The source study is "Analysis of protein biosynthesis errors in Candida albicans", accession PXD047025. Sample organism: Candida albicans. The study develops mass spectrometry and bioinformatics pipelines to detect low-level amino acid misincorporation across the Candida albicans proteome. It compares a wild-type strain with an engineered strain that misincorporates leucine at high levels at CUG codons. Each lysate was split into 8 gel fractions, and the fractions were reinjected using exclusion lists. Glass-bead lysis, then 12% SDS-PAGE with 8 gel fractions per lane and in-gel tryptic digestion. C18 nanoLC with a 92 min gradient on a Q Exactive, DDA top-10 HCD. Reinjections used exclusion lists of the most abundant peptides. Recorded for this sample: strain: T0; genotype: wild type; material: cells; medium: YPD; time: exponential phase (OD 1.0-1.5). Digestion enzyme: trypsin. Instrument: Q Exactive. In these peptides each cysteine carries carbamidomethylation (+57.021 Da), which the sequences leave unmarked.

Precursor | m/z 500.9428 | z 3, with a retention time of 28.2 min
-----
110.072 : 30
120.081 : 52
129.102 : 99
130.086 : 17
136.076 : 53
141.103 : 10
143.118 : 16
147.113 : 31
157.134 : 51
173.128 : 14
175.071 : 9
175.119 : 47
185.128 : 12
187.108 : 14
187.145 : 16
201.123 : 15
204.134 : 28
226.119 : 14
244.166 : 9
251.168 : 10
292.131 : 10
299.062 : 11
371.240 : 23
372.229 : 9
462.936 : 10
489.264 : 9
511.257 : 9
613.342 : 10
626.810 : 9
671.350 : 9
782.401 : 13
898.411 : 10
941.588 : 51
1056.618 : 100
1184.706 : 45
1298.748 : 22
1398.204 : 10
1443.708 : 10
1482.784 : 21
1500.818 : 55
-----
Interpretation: DSNKDVVIEGLRR
Assignment confidence: high
Other contenders: none found
Elemental formula: C62H109N21O22; Calculated monoisotopic mass: 1499.8056 Da; Explained intensity: 36%; From protein: Large ribosomal subunit protein uL16 (RPL10, Q5AIB8); Location: 142-154; Neutral mass: 1499.807 Da
Annotation:
y1+ 175.119
y4++ 251.168
y6++ 372.229
y8+ 941.588
y9+ 1056.618
y10+ 1184.706
y11+ 1298.748
y5-NH3+ 613.342
a2+ 175.071
prec+ 1500.818